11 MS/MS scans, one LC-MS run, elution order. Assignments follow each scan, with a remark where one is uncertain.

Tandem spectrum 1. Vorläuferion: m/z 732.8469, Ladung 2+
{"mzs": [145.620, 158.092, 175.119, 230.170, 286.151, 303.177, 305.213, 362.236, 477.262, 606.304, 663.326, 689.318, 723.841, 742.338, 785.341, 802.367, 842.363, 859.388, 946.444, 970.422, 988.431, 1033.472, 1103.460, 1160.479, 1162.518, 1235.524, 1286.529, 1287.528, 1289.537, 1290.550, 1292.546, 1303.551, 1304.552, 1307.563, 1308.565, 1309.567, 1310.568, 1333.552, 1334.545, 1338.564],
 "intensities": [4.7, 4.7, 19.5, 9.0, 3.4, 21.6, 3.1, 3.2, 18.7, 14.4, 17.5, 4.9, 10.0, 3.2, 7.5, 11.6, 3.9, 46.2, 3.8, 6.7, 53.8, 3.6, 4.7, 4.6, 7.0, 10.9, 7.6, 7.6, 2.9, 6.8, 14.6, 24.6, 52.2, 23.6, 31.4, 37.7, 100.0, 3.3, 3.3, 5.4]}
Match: [TMTpro]-GDEGP[Oxidation]P[Oxidation]GSEGAR
Match confidence: leaning, 75%
Other contenders: none of these, doubtful, 25%
Matched peaks: 175.119 [y1]; 303.177 [y3]; 689.318 [y7]; 802.367 [y8]; 859.388 [y9]; 988.431 [y10]; 1103.460 [y11]; 362.236 [b1]; 477.262 [b2]; 606.304 [b3]; 663.326 [b4]; 946.444 [b7]; 1033.472 [b8]; 1162.518 [b9]; 158.092 [y1-NH3]; 286.151 [y3-NH3]; 785.341 [y8-NH3]; 842.363 [y9-NH3]; 970.422 [y10-H2O]; 723.841 [parent-H2O²⁺]; 305.213 [tag ion]

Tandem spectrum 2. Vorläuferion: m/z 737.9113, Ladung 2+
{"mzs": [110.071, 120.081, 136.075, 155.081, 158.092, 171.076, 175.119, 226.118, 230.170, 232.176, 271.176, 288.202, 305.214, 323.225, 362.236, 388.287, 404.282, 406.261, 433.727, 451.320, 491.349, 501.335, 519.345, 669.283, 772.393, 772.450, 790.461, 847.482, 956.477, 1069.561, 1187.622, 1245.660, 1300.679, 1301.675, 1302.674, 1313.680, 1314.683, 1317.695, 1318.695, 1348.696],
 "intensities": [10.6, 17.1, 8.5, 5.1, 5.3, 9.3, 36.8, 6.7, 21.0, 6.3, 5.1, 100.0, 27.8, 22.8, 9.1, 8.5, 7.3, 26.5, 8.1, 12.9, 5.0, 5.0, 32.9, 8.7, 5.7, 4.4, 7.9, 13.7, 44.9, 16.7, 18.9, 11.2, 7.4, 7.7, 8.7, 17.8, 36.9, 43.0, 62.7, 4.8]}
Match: [TMTpro]-TLPSSGPQN[Deamidated]LR
Match confidence: confident, 98%
Order not fixed by the main ion series: P3-S4, P7-N9
Matched peaks: 175.119 [y1]; 288.202 [y2]; 772.393 [y7]; 956.477 [y9]; 1069.561 [y10]; 406.261 [b1]; 519.345 [b2]; 790.461 [b5]; 847.482 [b6]; 1187.622 [b9]; 158.092 [y1-NH3]; 271.176 [y2-NH3]; 501.335 [b2-H2O]; 772.450 [b5-H2O]; 491.349 [a2]; 155.081 [int. GP]; 226.118 [int. PQ]; 305.214 [tag ion]

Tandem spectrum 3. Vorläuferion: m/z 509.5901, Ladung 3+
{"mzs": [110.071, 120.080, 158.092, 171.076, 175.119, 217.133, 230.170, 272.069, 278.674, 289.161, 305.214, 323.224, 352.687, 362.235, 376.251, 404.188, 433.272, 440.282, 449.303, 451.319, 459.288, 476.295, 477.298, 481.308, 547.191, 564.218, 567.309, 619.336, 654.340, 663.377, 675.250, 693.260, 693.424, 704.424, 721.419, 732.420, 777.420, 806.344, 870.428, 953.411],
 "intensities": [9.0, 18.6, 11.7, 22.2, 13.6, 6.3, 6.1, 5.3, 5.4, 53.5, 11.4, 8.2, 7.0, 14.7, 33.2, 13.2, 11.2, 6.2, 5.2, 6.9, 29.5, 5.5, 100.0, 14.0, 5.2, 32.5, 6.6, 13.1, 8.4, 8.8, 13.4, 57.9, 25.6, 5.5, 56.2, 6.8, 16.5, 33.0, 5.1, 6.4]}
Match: [TMTpro]-ATPFIEC[Carbamidomethyl]N[Deamidated]GGR
Match confidence: confident, 99%
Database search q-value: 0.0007; Order not fixed by the main ion series: none
Matched peaks: 175.119 [y1]; 289.161 [y3]; 404.188 [y4]; 564.218 [y5]; 693.260 [y6]; 806.344 [y7]; 953.411 [y8]; 376.251 [b1]; 477.298 [b2]; 721.419 [b4]; 158.092 [y1-NH3]; 547.191 [y5-NH3]; 675.250 [y6-H2O]; 459.288 [b2-H2O]; 449.303 [a2]; 693.424 [a4]; 120.080 [imm F]; 305.214 [tag ion]

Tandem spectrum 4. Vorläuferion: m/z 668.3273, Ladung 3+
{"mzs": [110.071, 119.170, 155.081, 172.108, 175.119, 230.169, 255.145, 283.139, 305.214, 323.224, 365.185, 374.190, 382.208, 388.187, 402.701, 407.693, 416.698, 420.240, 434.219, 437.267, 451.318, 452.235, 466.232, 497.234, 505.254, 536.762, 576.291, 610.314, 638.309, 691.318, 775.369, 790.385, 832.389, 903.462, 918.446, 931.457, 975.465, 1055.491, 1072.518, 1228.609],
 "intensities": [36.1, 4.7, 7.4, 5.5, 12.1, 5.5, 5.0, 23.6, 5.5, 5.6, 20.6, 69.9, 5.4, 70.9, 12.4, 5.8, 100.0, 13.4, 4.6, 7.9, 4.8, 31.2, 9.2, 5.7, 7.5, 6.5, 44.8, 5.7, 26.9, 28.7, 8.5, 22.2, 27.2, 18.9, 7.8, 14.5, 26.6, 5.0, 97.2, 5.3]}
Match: [TMTpro]-DW[Dioxidation]HGVPGQVDAAMAGR
Match confidence: fairly confident, 90%
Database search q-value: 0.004; Order not fixed by the main ion series: M13-G15
Matched peaks: 175.119 [y1]; 434.219 [y4]; 505.254 [y5]; 576.291 [y6]; 691.318 [y7]; 790.385 [y8]; 918.446 [y9]; 975.465 [y10]; 1072.518 [y11]; 536.762 [y11²⁺]; 1228.609 [y13]; 420.240 [b1]; 638.309 [b2]; 775.369 [b3]; 388.187 [b3²⁺]; 832.389 [b4]; 416.698 [b4²⁺]; 931.457 [b5]; 466.232 [b5²⁺]; 1055.491 [y11-NH3]; 407.693 [b4-H2O²⁺]; 610.314 [a2]; 903.462 [a5]; 155.081 [int. PG]; 283.139 [int. PGQ]; 382.208 [int. VPGQ]; 497.234 [int. PGQVD]; 110.071 [imm H]; 305.214 [tag ion]

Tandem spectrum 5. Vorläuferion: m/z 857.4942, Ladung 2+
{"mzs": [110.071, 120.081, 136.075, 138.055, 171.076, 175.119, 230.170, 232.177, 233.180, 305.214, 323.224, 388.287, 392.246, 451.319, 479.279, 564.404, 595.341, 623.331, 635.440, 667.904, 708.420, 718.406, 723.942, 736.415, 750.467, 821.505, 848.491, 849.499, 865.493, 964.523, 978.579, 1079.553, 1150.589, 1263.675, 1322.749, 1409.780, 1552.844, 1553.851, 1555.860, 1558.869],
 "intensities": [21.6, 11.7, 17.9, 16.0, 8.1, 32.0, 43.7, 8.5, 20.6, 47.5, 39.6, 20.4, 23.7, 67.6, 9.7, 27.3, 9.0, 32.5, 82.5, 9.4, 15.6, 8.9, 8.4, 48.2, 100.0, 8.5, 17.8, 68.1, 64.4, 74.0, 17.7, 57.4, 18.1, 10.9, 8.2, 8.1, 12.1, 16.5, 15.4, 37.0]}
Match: [TMTpro]-SSGSLLN[Deamidated]N[Deamidated]AIK[TMTpro]
Match confidence: confident, 99%
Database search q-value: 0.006; Order not fixed by the main ion series: G3-S4
Matched peaks: 451.319 [y1]; 564.404 [y2]; 635.440 [y3]; 750.467 [y4]; 865.493 [y5]; 978.579 [y6]; 1322.749 [y10]; 392.246 [b1]; 479.279 [b2]; 623.331 [b4]; 736.415 [b5]; 849.499 [b6]; 964.523 [b7]; 1079.553 [b8]; 1150.589 [b9]; 1263.675 [b10]; 718.406 [b5-H2O]; 708.420 [a5]; 821.505 [a6]; 848.491 [parent-H2O²⁺]; 305.214 [tag ion]

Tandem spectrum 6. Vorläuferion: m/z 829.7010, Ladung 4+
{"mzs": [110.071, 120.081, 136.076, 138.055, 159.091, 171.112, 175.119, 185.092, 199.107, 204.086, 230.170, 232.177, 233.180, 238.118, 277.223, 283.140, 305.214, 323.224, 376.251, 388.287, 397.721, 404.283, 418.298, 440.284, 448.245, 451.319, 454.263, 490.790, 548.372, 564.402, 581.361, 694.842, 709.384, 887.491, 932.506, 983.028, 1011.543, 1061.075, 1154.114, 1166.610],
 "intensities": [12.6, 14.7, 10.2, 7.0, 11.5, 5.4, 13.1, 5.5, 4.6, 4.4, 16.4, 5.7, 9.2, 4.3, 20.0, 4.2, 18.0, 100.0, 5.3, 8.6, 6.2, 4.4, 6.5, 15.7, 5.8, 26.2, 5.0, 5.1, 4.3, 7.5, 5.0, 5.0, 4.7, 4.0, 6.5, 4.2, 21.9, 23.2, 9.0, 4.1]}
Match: [TMTpro]-TPSAAYLWVGTGASEAEK[TMTpro]TGAQELLR picked at isotope +1
Match confidence: fairly confident, 90%
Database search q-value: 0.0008; Order not fixed by the main ion series: T1-L7, G12-K18, T19-L25
Matched peaks: 175.119 [y1]; 887.491 [y8]; 932.506 [y15²⁺]; 983.028 [y16²⁺]; 1011.543 [y17²⁺]; 1061.075 [y18²⁺]; 1154.114 [y19²⁺]; 136.076 [imm Y]; 159.091 [imm W]; 305.214 [tag ion]

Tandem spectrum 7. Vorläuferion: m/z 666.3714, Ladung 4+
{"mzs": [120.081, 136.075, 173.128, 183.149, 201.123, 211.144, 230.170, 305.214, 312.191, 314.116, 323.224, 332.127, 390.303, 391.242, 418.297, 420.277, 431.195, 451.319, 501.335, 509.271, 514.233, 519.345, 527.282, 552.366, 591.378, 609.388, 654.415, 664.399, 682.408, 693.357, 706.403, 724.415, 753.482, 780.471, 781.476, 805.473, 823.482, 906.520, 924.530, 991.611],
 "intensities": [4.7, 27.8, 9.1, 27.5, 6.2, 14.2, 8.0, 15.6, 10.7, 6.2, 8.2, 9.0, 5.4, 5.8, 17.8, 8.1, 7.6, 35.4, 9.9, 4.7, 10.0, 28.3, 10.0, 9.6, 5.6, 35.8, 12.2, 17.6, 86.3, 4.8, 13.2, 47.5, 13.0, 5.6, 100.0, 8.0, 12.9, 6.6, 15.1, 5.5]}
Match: [TMTpro]-ITYVPITGGTPSM[Oxidation]VTVDGTK[TMTpro] picked at isotope +1
Match confidence: tentative, 60%
Other contenders: [TMTpro]-ITYVPITGGTP[Oxidation]SMVTVDGTK[TMTpro] picked at isotope +1, doubtful, 35%
These differ only in where the modification sits.
Matched peaks, assuming the first: 451.319 [y1]; 552.366 [y2]; 609.388 [y3]; 724.415 [y4]; 823.482 [y5]; 924.530 [y6]; 418.297 [b1]; 519.345 [b2]; 682.408 [b3]; 781.476 [b4]; 991.611 [b6]; 591.378 [y3-H2O]; 706.403 [y4-H2O]; 805.473 [y5-H2O]; 906.520 [y6-H2O]; 501.335 [b2-H2O]; 664.399 [b3-H2O]; 390.303 [a1]; 654.415 [a3]; 753.482 [a4]; 173.128 [int. VT-CO]; 183.149 [int. PI-CO]; 201.123 [int. VT]; 211.144 [int. PI]; 312.191 [int. PIT]; 314.116 [int. PSM[Oxidation]-H2O]; 332.127 [int. PSM[Oxidation]]; 431.195 [int. PSM[Oxidation]V]; 527.282 [int. PITGGT]; 136.075 [imm Y]; 305.214 [tag ion]

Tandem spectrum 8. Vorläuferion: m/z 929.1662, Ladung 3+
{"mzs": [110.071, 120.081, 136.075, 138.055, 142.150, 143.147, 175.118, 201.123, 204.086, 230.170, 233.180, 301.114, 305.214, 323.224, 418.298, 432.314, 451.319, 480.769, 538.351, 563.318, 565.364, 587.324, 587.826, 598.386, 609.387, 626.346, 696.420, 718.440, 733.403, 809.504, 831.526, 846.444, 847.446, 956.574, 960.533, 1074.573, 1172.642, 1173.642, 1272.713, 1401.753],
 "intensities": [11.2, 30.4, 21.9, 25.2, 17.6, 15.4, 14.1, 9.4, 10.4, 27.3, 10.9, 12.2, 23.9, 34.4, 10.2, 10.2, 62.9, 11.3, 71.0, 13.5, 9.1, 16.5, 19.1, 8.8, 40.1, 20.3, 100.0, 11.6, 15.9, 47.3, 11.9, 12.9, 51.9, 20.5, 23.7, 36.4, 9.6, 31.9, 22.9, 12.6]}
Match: [TMTpro]-LGE[Methyl]DNINVVEGNEQFISASK[TMTpro]
Match confidence: tentative, 45%
Other contenders: [TMTpro]-LGED[Methyl]NINVVEGNEQFISASK[TMTpro], tentative, 40%
These differ only in where the modification sits.
Matched peaks, assuming the first: 451.319 [y1]; 538.351 [y2]; 609.387 [y3]; 696.420 [y4]; 809.504 [y5]; 956.574 [y6]; 418.298 [b1]; 733.403 [b4]; 847.446 [b5]; 960.533 [b6]; 1074.573 [b7]; 1173.642 [b8]; 1272.713 [b9]; 1401.753 [b10]; 201.123 [int. IS]; 301.114 [int. EGN]; 120.081 [imm F]; 305.214 [tag ion]

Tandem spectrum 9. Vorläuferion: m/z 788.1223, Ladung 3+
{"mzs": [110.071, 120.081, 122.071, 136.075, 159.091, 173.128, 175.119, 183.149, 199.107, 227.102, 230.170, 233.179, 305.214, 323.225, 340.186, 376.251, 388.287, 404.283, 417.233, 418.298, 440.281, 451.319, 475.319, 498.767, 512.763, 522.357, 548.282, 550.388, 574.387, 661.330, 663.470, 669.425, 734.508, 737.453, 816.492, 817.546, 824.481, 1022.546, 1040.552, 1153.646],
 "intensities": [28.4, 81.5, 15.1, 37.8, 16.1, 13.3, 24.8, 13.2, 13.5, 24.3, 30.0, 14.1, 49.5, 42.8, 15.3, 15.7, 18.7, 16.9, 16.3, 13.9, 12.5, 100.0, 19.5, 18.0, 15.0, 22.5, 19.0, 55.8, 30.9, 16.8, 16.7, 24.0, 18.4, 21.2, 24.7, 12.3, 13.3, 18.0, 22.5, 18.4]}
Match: [TMTpro]-AVVYSN[Deamidated]TIQSIM[Oxidation]AIVK[TMTpro]
Match confidence: fairly confident, 95%
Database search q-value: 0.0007; Order not fixed by the main ion series: N6-T7, Q9-M12
Matched peaks: 451.319 [y1]; 550.388 [y2]; 663.470 [y3]; 734.508 [y4]; 376.251 [b1]; 475.319 [b2]; 574.387 [b3]; 737.453 [b4]; 824.481 [b5]; 1040.552 [b7]; 1153.646 [b8]; 817.546 [y5-CH4SO]; 1022.546 [b7-H2O]; 136.075 [imm Y]; 305.214 [tag ion]

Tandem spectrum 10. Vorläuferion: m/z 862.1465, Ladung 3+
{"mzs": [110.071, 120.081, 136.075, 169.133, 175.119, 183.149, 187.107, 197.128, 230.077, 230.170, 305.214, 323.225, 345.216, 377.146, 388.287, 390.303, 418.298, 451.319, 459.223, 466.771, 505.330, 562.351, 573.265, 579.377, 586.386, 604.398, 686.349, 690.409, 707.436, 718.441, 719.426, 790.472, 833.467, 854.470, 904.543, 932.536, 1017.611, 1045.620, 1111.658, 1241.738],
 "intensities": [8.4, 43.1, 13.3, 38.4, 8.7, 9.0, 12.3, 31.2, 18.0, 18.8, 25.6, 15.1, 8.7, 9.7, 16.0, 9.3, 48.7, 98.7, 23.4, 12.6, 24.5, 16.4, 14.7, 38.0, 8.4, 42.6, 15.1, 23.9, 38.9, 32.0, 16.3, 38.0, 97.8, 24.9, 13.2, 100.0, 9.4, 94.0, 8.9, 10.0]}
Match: [TMTpro]-ISVNN[Deamidated]VLPVFDNLM[Oxidation]QQK[TMTpro]
Match confidence: tentative, 60%
Other contenders: [TMTpro]-ISVN[Deamidated]NVLPVFDNLM[Oxidation]QQK[TMTpro], tentative, 40%
These differ only in where the modification sits.
Matched peaks, assuming the first: 451.319 [y1]; 579.377 [y2]; 707.436 [y3]; 854.470 [y4]; 418.298 [b1]; 505.330 [b2]; 604.398 [b3]; 718.441 [b4]; 833.467 [b5]; 932.536 [b6]; 1045.620 [b7]; 1241.738 [b9]; 562.351 [y2-NH3]; 690.409 [y3-NH3]; 790.472 [y4-CH4SO]; 586.386 [b3-H2O]; 390.303 [a1]; 904.543 [a6]; 169.133 [int. PV-CO]; 187.107 [int. SV]; 197.128 [int. PV]; 230.077 [int. NN[Deamidated]]; 377.146 [int. FDN]; 459.223 [int. PVFD]; 573.265 [int. PVFDN]; 686.349 [int. PVFDNL]; 120.081 [imm F]; 305.214 [tag ion]

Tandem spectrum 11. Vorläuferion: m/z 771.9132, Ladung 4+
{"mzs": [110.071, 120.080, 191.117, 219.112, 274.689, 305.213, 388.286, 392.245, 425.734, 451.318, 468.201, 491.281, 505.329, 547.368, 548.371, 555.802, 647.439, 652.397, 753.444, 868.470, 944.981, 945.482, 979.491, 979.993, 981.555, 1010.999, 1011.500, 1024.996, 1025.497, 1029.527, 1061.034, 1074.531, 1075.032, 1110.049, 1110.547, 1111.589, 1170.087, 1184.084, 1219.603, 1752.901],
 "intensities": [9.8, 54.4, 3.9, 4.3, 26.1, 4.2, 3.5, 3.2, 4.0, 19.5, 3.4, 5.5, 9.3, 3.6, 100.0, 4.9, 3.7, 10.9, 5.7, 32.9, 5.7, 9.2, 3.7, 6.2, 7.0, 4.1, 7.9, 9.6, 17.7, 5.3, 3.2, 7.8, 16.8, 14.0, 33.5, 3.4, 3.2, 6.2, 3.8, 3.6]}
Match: [TMTpro]-SLFTDLEAENDVLHC[Carbamidomethyl]VAFAVPK[TMTpro] picked at isotope +1
Match confidence: confident, 99%
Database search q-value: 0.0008; Order not fixed by the main ion series: E7-H14, F18-A19
Matched peaks: 451.318 [y1]; 548.371 [y2]; 274.689 [y2²⁺]; 647.439 [y3]; 392.245 [b1]; 505.329 [b2]; 652.397 [b3]; 753.444 [b4]; 868.470 [b5]; 981.555 [b6]; 944.981 [b14²⁺]; 1024.996 [b15²⁺]; 1074.531 [b16²⁺]; 1110.049 [b17²⁺]; 191.117 [int. AF-CO]; 219.112 [int. AF]; 468.201 [int. HC[Carbamidomethyl]VA]; 110.071 [imm H]; 120.080 [imm F]; 305.213 [tag ion]; 945.482 [b14²⁺+i]; 1025.497 [b15²⁺+i]; 1075.032 [b16²⁺+i]; 1110.547 [b17²⁺+i]

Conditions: Source species: Homo sapiens. Proteolysis was carried out with trypsin. The peptide ions were fragmented by HCD; the mass spectrometer was Orbitrap Exploris 480.